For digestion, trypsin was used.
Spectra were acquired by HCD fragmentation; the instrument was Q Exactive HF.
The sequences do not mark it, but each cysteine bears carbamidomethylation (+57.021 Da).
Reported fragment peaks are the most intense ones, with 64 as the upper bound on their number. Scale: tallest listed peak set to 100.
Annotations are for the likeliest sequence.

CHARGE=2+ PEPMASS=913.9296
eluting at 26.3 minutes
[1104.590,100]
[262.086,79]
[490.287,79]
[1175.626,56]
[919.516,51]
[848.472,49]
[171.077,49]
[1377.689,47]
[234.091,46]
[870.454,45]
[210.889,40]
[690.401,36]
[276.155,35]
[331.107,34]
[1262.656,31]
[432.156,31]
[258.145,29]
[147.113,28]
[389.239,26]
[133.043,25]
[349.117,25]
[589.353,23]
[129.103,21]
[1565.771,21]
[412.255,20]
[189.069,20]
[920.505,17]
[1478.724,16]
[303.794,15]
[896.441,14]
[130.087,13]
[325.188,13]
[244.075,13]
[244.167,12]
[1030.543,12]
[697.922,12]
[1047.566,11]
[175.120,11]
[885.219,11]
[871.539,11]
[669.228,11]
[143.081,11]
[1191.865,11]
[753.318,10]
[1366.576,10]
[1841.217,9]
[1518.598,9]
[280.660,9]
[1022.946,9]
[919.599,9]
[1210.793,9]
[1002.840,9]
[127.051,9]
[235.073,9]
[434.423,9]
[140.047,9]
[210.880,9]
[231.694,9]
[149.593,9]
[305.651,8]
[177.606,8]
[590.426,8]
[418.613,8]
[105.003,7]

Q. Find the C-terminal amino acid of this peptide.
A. Lysine, i.e. K.

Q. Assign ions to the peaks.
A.
mz,ion
147.113,y1
276.155,y2
389.239,y3
490.287,y4
589.353,y5
690.401,y6
848.472,y8
919.516,y9
1047.566,y10
1104.590,y11
1175.626,y12
1262.656,y13
1377.689,y14
1478.724,y15
1565.771,y16
262.086,b2
349.117,b3
129.103,y1-H2O
130.087,y1-NH3
258.145,y2-H2O
1030.543,y10-NH3
244.075,b2-H2O
331.107,b3-H2O
432.156,b4-H2O
133.043,a1
234.091,a2

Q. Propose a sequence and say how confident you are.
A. CTSTN[Deamidated]SAGQASATVTIEK - very high, 99%

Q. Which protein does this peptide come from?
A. Fasciclin-2-like isoform X1 (LOC116302270, A0A6P8ILU3, Actinia tenebrosa), residues 291 to 308.

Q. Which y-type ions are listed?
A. y1, y2, y3, y4, y5, y6, y8, y9, y10, y11, y12, y13, y14, y15 and y16.

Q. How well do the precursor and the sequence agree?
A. The mass error is +4.5 ppm, as the calculated m/z is 913.9255.

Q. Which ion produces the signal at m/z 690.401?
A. The peak at m/z 690.401 is the ion y6, which here means the last 6 residues (TVTIEK), charge 1+.